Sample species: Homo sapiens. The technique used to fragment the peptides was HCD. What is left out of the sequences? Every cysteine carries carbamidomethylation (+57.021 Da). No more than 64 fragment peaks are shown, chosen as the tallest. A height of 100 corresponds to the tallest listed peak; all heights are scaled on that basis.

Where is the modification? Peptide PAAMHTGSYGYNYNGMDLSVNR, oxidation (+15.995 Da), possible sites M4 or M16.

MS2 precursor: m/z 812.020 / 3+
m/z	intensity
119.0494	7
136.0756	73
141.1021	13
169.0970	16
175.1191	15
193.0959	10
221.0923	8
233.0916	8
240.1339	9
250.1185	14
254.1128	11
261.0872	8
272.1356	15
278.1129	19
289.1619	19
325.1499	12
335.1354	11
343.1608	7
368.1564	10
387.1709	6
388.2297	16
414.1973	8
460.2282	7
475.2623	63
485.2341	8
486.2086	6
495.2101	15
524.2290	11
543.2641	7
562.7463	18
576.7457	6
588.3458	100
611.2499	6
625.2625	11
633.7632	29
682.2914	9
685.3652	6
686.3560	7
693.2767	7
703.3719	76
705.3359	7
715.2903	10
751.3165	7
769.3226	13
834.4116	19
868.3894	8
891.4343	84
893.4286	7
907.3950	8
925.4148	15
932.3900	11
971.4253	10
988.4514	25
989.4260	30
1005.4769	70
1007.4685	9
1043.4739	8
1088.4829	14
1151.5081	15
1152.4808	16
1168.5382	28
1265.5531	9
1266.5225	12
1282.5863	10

The residue carrying it is M4: PAAM(+15.99)HTGSYGYNYNGMDLSVNR. Localization to M4 is in line with b12^2+ at 633.7632, y8 at 891.4343 and y9 at 1005.4769; localization to M16 is not.

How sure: 0.99
Annotation:
588.3458 y5
891.4343 y8
703.3719 y6
136.0756 Y immonium
1005.4769 y9
475.2623 y4
633.7632 b12^2+
1168.5382 y10
988.4514 y9-NH3
278.1129 internal YN
834.4116 y7
289.1619 y2
169.0970 b2
388.2297 y3
1152.4808 b11
272.1356 y2-NH3
925.4148 b10-CH4SO
175.1191 y1
495.2101 b10^2+
1151.5081 y10-NH3
250.1185 internal YN-CO
1088.4829 b11-CH4SO
769.3226 b8
141.1021 a2
1266.5225 b12
932.3900 b9
335.1354 internal GYN
524.2290 b5
1282.5863 y11
193.0959 internal YG-CO
715.2903 b13^2+
682.2914 b7
1265.5531 y11-NH3
240.1339 b3
221.0923 internal YG
868.3894 b9-CH4SO
460.2282 b5-CH4SO
751.3165 b8-H2O
705.3359 b8-CH4SO
685.3652 y6-H2O
387.1709 b4
486.2086 b10-H2O^2+
576.7457 b11^2+